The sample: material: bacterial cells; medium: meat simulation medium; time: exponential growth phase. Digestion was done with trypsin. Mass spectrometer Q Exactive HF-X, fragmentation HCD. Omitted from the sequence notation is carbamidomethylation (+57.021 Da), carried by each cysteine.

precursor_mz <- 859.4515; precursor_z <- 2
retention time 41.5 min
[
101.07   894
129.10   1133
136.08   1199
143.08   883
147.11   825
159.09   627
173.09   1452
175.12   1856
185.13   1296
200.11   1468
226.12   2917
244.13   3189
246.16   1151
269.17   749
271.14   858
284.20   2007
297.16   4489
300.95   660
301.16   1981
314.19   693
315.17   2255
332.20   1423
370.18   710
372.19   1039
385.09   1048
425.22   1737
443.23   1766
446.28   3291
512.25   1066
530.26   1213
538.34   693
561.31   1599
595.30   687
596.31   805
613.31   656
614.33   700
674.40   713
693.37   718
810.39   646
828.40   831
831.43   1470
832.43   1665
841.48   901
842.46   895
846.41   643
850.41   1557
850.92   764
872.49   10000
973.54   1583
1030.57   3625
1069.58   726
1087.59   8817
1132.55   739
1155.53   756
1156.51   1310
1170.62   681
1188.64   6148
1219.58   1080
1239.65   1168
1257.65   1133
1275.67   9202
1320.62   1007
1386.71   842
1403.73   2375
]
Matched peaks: 175.12 -> y1, 246.16 -> y2, 446.28 -> y4, 561.31 -> y5, 872.49 -> y8, 973.54 -> y9, 1030.57 -> y10, 1087.59 -> y11, 1188.64 -> y12, 1275.67 -> y13, 1403.73 -> y14, 143.08 -> b2, 244.13 -> b3, 315.17 -> b4, 443.23 -> b5, 846.41 -> b10, 1069.58 -> y11-H2O, 1170.62 -> y12-H2O, 1386.71 -> y14-NH3, 226.12 -> b3-H2O, 297.16 -> b4-H2O, 425.22 -> b5-H2O, 512.25 -> b6-H2O, 828.40 -> b10-H2O, 173.09 -> AT internal, 185.13 -> LA internal, 200.11 -> AQ internal, 301.16 -> TAQ internal, 372.19 -> ATAQ internal, 101.07 -> imm. Q
Candidate: AATAQSTGGTPTLDSLAR, high, 99%
Elemental formula: C70H120N22O28
Calculated mass: 1716.8642 Da
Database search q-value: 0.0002
Protein match: ATP-dependent Clp protease ATP-binding subunit ClpC (CKN69_07435, A0A2R7ZQK6)
Species: Carnobacterium divergens
Precursor neutral mass: 1716.888 Da
Order not fixed by the main ion series: P11-L13, S15-L16